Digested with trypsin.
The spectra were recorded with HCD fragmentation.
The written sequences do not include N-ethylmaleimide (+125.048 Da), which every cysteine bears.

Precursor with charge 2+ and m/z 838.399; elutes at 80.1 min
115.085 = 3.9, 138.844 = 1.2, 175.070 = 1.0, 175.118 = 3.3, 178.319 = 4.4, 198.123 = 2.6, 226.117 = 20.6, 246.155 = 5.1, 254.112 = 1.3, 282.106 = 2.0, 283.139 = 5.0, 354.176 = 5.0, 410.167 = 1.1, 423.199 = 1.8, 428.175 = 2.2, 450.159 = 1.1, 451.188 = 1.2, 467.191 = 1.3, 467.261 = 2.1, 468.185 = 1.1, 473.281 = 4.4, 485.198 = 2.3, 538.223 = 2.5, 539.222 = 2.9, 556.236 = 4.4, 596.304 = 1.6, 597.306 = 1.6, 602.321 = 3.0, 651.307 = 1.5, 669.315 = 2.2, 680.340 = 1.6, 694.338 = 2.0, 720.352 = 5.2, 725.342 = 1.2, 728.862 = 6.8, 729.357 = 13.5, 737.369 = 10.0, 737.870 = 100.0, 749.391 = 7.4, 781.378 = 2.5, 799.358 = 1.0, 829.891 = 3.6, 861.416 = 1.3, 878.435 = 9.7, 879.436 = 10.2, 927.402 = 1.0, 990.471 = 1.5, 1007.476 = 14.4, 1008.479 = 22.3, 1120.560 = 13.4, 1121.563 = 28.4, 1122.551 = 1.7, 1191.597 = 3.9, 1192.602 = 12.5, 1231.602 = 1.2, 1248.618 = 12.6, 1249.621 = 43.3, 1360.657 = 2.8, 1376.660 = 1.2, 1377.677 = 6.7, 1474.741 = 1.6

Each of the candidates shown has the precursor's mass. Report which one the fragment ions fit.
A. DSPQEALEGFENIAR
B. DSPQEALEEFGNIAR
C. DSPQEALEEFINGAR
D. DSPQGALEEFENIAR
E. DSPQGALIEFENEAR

D: DSPQGALEEFENIAR. Tally of matched b and y ions: 10 for A, 7 for B, 6 for C, 17 for D and 13 for E.

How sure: secure
Ions assigned:
m/z 175.070: a2
m/z 175.118: y1
m/z 246.155: y2
m/z 282.106: b3-H2O
m/z 283.139: int(PQG)
m/z 354.176: int(PQGA)
m/z 410.167: b4-H2O
m/z 428.175: b4
m/z 467.191: b5-H2O
m/z 467.261: int(PQGAL)
m/z 473.281: y4
m/z 485.198: b5
m/z 538.223: b6-H2O
m/z 556.236: b6
m/z 596.304: y10++
m/z 602.321: y5
m/z 651.307: b7-H2O
m/z 669.315: b7
m/z 737.369: y13++
m/z 749.391: y6
m/z 829.891: p-NH3++
m/z 861.416: y7-NH3
m/z 878.435: y7
m/z 879.436: y7 isotope
m/z 927.402: b9
m/z 1007.476: y8
m/z 1120.560: y9
m/z 1191.597: y10
m/z 1231.602: y11-NH3
m/z 1248.618: y11